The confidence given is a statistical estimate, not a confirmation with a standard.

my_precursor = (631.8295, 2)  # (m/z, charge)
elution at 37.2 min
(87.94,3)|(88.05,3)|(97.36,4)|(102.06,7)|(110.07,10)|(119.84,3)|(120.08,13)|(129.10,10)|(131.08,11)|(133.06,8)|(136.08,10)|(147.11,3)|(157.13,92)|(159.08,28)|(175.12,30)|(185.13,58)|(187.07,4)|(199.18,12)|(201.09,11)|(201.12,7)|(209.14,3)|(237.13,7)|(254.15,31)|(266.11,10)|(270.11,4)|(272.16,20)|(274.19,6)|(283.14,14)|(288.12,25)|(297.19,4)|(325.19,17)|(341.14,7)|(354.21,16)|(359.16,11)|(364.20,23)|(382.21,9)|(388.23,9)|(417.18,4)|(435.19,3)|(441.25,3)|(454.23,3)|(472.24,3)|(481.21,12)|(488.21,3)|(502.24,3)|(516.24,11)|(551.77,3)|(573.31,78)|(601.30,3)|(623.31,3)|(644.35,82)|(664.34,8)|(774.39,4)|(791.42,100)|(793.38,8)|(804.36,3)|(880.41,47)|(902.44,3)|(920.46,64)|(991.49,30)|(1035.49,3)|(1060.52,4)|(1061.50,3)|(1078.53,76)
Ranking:
1) ALSAEFAGQNVR (prob. 0.99)
Molecular formula: C54H87N17O18 | Theoretical neutral mass: 1261.6415 Da | Precursor mass error: +2.3 ppm | Intensity explained: 74% | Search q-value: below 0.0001 | Measured neutral mass: 1261.644 Da | Residues the ladder does not order: A1-L2, G8-Q9
Annotated peaks: 102.06 -> Imm-E, 120.08 -> Imm-F, 131.08 -> int SA-CO, 157.13 -> a2, 159.08 -> int SA, 175.12 -> y1, 185.13 -> b2, 201.09 -> int AE, 201.12 -> int LS, 254.15 -> b3-H2O, 270.11 -> int SAE-H2O, 272.16 -> b3, 274.19 -> y2, 288.12 -> int SAE, 325.19 -> b4-H2O, 388.23 -> y3, 435.19 -> int SAEF, 454.23 -> b5-H2O, 472.24 -> b5, 573.31 -> y5, 601.30 -> b6-H2O, 644.35 -> y6, 774.39 -> y7-NH3, 791.42 -> y7, 920.46 -> y8, 991.49 -> y9, 1060.52 -> y10-H2O, 1061.50 -> y10-NH3, 1078.53 -> y10

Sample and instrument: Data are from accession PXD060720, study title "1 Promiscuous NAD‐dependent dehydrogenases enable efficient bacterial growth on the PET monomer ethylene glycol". Species sampled: Paracoccus denitrificans SD1. Sample details: material: cells. Protease for the digest: trypsin. The measurements used Orbitrap Exploris 480 as the mass spectrometer and HCD for fragmentation.